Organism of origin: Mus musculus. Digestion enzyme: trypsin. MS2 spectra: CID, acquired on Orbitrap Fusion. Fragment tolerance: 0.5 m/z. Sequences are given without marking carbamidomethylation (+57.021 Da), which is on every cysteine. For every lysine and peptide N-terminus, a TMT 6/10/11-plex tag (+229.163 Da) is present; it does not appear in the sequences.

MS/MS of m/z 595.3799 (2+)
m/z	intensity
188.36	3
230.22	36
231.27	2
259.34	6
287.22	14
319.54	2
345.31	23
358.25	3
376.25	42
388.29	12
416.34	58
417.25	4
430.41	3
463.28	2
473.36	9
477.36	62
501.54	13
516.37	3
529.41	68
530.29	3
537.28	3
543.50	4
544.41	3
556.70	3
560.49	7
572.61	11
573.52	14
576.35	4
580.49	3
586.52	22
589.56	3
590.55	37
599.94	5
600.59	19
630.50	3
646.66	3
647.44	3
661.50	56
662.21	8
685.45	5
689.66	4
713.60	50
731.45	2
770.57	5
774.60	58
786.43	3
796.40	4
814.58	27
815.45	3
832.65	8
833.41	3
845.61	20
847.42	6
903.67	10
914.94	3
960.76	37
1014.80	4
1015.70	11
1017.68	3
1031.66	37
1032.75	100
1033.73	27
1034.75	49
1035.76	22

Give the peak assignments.
y1 +K (376.25) | y2 +T (477.36) | y3 +L (590.55) | y4 +A (661.50) | y5 +L (774.60) | y6 +E (903.67) | b1 +G (287.22) | b2 +E (416.34) | b3 +L (529.41) | b4 +A (600.59) | b5 +L (713.60) | b6 +T (814.58) | y3-NH3 (573.52) | a1 (259.34) | a2 (388.29) | a3 (501.54) | p-H2O^2+ (586.52) | b2 M+1 (417.25) | b3 M+1 (530.29) | b6 M+1 (815.45)

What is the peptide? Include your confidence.
* GELALTK: confident

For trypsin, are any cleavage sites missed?
There are none.

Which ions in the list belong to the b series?
b1, b2, b3, b4, b5 and b6.

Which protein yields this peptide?
Trifunctional enzyme subunit alpha, mitochondrial (Hadha, Q8BMS1), residues 328 to 334; number of other genes with the same peptide: 1.